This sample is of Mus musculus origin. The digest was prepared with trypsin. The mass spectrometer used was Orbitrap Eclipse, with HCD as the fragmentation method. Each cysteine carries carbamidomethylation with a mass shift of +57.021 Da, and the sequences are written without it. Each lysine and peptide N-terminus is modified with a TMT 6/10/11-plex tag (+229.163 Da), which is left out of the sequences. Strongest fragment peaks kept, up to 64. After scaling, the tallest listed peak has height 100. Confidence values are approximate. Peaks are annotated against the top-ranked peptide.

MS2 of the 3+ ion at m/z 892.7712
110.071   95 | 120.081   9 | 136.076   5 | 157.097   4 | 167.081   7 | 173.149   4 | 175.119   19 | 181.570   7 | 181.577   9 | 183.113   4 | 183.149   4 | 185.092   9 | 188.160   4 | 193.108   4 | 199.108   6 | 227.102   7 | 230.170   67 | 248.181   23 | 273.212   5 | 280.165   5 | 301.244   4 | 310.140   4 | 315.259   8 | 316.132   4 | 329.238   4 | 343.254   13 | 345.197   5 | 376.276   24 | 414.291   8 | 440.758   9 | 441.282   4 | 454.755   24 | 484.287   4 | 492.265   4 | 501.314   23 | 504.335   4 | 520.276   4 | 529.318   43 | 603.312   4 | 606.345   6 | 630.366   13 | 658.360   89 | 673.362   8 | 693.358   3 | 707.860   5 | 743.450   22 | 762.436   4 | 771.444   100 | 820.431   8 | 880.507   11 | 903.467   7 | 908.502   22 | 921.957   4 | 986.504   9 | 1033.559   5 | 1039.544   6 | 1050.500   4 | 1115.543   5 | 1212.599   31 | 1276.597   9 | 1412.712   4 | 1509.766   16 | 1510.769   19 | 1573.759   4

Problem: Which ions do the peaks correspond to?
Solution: b5 771.444 | H immonium 110.071 | b4 658.360 | tag ion 230.170 | b3 529.318 | b6^2 454.755 | y4 501.314 | b6 908.502 | a5 743.450 | y1 175.119 | a4 630.366 | b1 343.254 | a6 880.507 | int. PS 185.092 | y11-64 1276.597 | F immonium 120.081 | y7 820.431 | a1 315.259 | y6 673.362 | b2 414.291 | int. PE 227.102 | int. PS-18 167.081 | y8-64 903.467 | int. PE-28 199.108 | b7 1039.544 | int. PS-28 157.097 | y4-17 484.287 | b7^2 520.276 | b9-18^2 603.312 | y9-64 1050.500 | y14-64 1573.759 | int. MPS 316.132

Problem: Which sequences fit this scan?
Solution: LADELHMPSLPEM[+15.9949]M[+15.9949]FGDNVLR [very strong, 98%]